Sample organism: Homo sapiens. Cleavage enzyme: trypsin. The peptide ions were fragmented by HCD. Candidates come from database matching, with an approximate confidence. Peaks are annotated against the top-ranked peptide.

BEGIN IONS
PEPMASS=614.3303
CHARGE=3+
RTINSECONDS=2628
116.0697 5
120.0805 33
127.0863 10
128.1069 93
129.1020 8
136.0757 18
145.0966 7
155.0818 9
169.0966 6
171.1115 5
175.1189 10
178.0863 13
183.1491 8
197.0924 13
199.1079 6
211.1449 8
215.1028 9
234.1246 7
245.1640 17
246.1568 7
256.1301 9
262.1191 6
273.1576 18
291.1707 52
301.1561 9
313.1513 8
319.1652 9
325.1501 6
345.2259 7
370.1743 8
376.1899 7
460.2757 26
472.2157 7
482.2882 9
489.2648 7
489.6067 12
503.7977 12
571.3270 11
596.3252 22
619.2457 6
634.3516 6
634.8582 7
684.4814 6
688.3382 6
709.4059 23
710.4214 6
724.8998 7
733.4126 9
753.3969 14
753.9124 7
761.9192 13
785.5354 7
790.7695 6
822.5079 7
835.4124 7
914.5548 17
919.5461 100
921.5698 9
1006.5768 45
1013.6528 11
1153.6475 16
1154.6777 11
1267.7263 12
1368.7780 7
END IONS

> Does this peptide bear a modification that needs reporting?
The answer is yes: acetylation on the N-terminus.

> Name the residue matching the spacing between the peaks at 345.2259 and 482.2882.
The spacing of 137.0623 matches histidine (H), whose residue mass is 137.0589.

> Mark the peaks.
- 175.1189: y1
- 246.1568: y2
- 345.2259: y3
- 482.2882: y4
- 596.3252: y5
- 709.4059: y6
- 822.5079: y7
- 919.5461: y8
- 460.2757: y8++
- 1006.5768: y9
- 503.7977: y9++
- 1153.6475: y10
- 634.3516: y11++
- 733.4126: y13++
- 761.9192: y14++
- 319.1652: b2
- 376.1899: b3
- 688.3382: b6
- 835.4124: b7
- 724.8998: y13-NH3++
- 753.3969: y14-NH3++
- 301.1561: b2-H2O
- 128.1069: a1
- 291.1707: a2
- 127.0863: internal-GP-CO
- 155.0818: internal-GP
- 171.1115: internal-VA
- 183.1491: internal-PI-CO
- 199.1079: internal-PT
- 211.1449: internal-PI
- 234.1246: internal-NF-CO
- 256.1301: internal-GPT
- 262.1191: internal-NF
- 313.1513: internal-PTN
- 370.1743: internal-GPTN
- 120.0805: Imm-F
- 136.0757: Imm-Y
- 634.8582: y11++ isotope

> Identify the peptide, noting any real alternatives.
1. [+42.0106]-LYGPTNFSPIINHVAR - 99%

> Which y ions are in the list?
y1, y2, y3, y4, y5, y6, y7, y8, y9, y10, y11, y13 and y14.

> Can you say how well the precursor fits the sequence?
Error in ppm: +3.2 (calculated m/z 614.3283).

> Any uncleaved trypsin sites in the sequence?
No, none.

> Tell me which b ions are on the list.
b2, b3, b6 and b7.